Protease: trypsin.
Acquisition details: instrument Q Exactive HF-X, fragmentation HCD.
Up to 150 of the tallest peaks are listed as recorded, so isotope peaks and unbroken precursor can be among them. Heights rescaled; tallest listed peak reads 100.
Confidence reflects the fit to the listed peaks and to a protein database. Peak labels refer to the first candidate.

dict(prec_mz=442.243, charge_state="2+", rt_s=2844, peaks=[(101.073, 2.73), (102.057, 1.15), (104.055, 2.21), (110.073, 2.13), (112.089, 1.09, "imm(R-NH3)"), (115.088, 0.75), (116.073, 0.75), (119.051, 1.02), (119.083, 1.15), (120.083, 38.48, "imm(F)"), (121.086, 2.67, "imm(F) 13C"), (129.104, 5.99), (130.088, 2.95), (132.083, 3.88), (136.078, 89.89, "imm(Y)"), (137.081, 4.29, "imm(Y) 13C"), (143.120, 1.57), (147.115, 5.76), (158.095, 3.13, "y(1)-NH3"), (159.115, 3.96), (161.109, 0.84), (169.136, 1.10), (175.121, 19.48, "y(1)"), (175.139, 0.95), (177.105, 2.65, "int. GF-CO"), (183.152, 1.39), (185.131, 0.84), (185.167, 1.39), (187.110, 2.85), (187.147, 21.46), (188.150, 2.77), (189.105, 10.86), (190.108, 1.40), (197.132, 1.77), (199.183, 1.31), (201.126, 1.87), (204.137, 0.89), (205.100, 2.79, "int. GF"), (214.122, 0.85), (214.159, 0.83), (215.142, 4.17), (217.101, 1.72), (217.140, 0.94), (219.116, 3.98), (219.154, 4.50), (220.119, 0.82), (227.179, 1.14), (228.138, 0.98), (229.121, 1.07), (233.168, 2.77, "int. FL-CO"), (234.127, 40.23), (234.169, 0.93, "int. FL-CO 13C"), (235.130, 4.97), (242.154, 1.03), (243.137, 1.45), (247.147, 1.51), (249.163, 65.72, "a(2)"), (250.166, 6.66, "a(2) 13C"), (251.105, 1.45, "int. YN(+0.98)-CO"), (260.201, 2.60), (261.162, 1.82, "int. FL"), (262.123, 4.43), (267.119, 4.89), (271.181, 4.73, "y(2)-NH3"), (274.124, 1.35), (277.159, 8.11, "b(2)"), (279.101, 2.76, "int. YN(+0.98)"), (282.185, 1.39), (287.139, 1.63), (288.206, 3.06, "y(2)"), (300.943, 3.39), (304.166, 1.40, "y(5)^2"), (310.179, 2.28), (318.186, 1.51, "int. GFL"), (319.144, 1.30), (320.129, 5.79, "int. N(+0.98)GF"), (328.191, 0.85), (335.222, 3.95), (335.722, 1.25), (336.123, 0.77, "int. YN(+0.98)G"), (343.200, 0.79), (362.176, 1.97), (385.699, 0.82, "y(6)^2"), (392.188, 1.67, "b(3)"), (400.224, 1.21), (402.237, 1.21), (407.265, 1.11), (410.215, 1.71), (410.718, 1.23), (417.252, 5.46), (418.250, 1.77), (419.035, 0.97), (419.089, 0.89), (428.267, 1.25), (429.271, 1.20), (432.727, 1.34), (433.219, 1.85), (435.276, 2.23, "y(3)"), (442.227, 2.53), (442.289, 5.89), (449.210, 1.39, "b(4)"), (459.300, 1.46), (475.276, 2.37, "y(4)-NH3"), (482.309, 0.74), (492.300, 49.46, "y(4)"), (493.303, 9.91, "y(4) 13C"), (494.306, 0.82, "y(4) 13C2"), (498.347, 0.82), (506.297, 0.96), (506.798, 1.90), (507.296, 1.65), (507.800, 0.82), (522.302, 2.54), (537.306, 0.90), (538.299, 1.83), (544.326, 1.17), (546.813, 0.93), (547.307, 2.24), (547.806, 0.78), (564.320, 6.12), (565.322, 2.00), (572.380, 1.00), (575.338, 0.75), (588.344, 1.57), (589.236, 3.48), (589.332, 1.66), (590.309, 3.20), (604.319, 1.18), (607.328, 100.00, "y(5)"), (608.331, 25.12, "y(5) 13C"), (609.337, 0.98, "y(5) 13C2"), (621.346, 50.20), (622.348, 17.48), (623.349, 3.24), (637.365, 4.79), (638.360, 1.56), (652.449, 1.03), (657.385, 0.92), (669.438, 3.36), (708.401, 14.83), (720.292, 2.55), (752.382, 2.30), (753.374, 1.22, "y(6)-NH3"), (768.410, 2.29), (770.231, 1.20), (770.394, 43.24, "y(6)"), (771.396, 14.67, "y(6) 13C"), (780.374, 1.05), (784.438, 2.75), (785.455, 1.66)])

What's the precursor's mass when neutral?
With 1.00728 as the proton mass, (m/z − 1.00728) × 2 = 882.471 Da.

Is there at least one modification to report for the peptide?
Yes. To be listed: deamidation on N3.

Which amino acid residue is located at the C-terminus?
R, that is, arginine.

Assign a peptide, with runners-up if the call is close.
LYN(+0.98)GFLR - 0.99

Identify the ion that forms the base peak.
At m/z 607.328: y(5), corresponding to the last 5 residues (NGFLR), charge 1+.

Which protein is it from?
Class I SAM-dependent RNA methyltransferase (CNY62_10755, A0A1D2KLR2, Brochothrix thermosphacta), residues 360 to 366 (shared; other genes: 1).